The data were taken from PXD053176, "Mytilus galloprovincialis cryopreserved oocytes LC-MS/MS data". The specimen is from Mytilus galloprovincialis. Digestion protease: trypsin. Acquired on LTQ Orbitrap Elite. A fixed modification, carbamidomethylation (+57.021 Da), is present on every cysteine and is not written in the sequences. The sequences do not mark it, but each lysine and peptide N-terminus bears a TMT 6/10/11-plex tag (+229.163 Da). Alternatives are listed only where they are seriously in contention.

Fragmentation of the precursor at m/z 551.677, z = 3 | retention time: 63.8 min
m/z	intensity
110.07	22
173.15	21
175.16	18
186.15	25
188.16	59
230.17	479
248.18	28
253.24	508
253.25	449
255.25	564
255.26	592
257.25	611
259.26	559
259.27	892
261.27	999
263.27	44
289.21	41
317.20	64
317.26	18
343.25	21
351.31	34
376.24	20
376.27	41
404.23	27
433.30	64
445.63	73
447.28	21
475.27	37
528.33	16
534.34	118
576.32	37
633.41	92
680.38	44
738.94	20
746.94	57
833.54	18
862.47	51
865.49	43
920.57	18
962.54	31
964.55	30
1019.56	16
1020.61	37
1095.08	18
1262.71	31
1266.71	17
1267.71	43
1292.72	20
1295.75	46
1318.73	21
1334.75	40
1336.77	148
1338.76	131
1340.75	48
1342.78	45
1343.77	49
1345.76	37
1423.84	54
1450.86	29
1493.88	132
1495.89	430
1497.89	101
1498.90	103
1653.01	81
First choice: SSATSKVTGK
Chance of being right: 0.90
PTMs: only the fixed ones | Molecular formula: C63[13C]12H132N15[15N]3O22 | Bond coverage: 8 of 9 | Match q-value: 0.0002 | Species: Mytilus galloprovincialis
Ions assigned: 230.17 is intact tag, 534.34 is y3, 633.41 is y4, 1653.01 is p, 317.20 is b1, 433.30 is y2, 376.27 is y1, 289.21 is a1, 1020.61 is b6, 576.32 is b4, 475.27 is b3, 404.23 is b2, 447.28 is a3, 376.24 is a2